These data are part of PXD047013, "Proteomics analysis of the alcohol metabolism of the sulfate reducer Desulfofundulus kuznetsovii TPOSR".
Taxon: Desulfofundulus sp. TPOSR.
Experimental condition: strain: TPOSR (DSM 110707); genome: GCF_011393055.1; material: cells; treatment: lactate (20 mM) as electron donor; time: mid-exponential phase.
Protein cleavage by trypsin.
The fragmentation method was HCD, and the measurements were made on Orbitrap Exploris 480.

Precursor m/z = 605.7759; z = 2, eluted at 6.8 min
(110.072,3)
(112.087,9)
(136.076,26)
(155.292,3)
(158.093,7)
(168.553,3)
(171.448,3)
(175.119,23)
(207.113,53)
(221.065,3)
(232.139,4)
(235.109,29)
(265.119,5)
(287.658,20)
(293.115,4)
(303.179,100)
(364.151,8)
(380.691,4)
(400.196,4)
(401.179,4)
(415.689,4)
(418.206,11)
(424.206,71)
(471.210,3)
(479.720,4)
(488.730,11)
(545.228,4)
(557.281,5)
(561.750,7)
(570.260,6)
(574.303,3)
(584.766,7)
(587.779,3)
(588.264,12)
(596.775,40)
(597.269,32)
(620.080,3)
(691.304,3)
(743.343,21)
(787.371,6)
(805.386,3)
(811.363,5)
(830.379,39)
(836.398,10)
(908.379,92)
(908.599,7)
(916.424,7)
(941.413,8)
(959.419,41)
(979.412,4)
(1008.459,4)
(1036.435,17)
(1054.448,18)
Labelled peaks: 303.18 = y3; 908.38 = b8; 424.21 = y8++; 207.11 = a2; 959.42 = y9-NH3; 596.78 = precursor-H2O++; 830.38 = y8-NH3; 597.27 = precursor-NH3++; 235.11 = b2; 136.08 = imm Y; 175.12 = y1; 743.34 = y7-NH3; 287.66 = y5++; 1036.44 = b10; 488.73 = y9++; 418.21 = y4; 112.09 = imm R-NH3; 364.15 = b3; 158.09 = y1-NH3; 561.75 = y10-NH3++; 570.26 = y10++; 557.28 = y5-NH3; 265.12 = internal YE-CO; 415.69 = y8-NH3++; 979.41 = b9; 400.20 = y4-H2O; 380.69 = y7++; 232.14 = y2; 293.12 = internal YE; 401.18 = y4-NH3; 479.72 = y9-H2O++; 574.30 = y5
Rank 1: AYESGERDAGR
Certainty: confident, 99%
Modified residues: none | Precursor mass error: -0.1 ppm | Cleavages seen: 9 of 10 | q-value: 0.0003 | Protein: Pantothenate synthetase (panC, A0A1M6DZG7) | Location: 212-222 | Measured neutral mass: 1209.537 Da